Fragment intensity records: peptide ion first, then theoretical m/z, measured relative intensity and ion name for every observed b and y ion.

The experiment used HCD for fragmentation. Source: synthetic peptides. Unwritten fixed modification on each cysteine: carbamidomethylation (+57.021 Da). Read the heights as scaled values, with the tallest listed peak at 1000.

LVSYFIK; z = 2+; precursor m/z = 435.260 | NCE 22
<peaks>
peak 147.113 20 y1
peak 213.160 340 b2
peak 260.197 30 y2
peak 300.192 10 b3
peak 407.265 30 y3
peak 570.329 30 y4
peak 657.361 1000 y5
peak 756.429 140 y6
</peaks>

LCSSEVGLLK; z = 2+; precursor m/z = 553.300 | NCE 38
<peaks>
peak 147.113 530 y1
peak 260.197 540 y2
peak 274.122 470 b2
peak 373.281 200 y3
peak 430.302 820 y4
peak 496.758 60 y9(2+)
peak 529.371 540 y5
peak 658.413 160 y6
peak 733.319 40 b7
peak 745.445 360 y7
peak 832.477 1000 y8
peak 846.403 20 b8
peak 992.508 320 y9
</peaks>

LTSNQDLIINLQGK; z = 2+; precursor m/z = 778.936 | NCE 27
<peaks>
peak 147.113 30 y1
peak 204.134 310 y2
peak 215.139 200 b2
peak 332.193 300 y3
peak 416.214 70 b4
peak 445.277 200 y4
peak 544.273 130 b5
peak 559.320 710 y5
peak 571.332 40 y10(2+)
peak 628.354 20 y11(2+)
peak 659.299 140 b6
peak 671.870 60 y12(2+)
peak 672.404 1000 y6
peak 722.394 70 y13(2+)
peak 772.384 150 b7
peak 785.488 670 y7
peak 885.468 100 b8
peak 898.572 400 y8
peak 998.552 60 b9
peak 1013.599 630 y9
peak 1141.658 230 y10
peak 1255.700 160 y11
peak 1342.733 360 y12
peak 1443.780 20 y13
</peaks>

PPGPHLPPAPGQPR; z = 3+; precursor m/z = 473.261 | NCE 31
<peaks>
peak 195.113 40 b2
peak 243.627 140 b5(2+)
peak 252.134 10 b3
peak 272.172 40 y2
peak 277.656 390 y5(2+)
peak 300.169 310 b6(2+)
peak 348.695 480 b7(2+)
peak 361.701 140 y7(2+)
peak 397.221 60 b8(2+)
peak 400.230 30 y3
peak 410.227 1000 y8(2+)
peak 432.740 40 b9(2+)
peak 457.252 140 y4
peak 486.246 340 b5
peak 554.305 950 y5
peak 599.330 750 b6
peak 625.342 180 y6
peak 660.862 70 y13(2+)
peak 722.394 600 y7
peak 819.447 310 y8
peak 864.473 120 b9
</peaks>

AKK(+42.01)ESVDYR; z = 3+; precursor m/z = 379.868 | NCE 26
<peaks>
peak 175.119 100 y1
peak 200.139 20 b2
peak 227.108 30 y3(2+)
peak 250.147 20 b4(2+)
peak 276.642 20 y4(2+)
peak 293.663 80 b5(2+)
peak 338.182 1000 y2
peak 370.245 60 b3
peak 453.209 990 y3
peak 499.287 70 b4
peak 533.780 50 y8(2+)
peak 552.278 130 y4
peak 586.320 180 b5
peak 639.310 100 y5
peak 768.352 10 y6
</peaks>

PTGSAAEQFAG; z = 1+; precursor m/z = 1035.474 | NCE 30
<peaks>
peak 199.108 250 b2
peak 256.129 190 b3
peak 343.161 500 b4
peak 414.198 680 b5
peak 422.203 140 y4
peak 485.235 1000 b6
peak 614.278 910 b7
peak 742.337 920 b8
peak 889.405 620 b9
peak 960.442 220 b10
</peaks>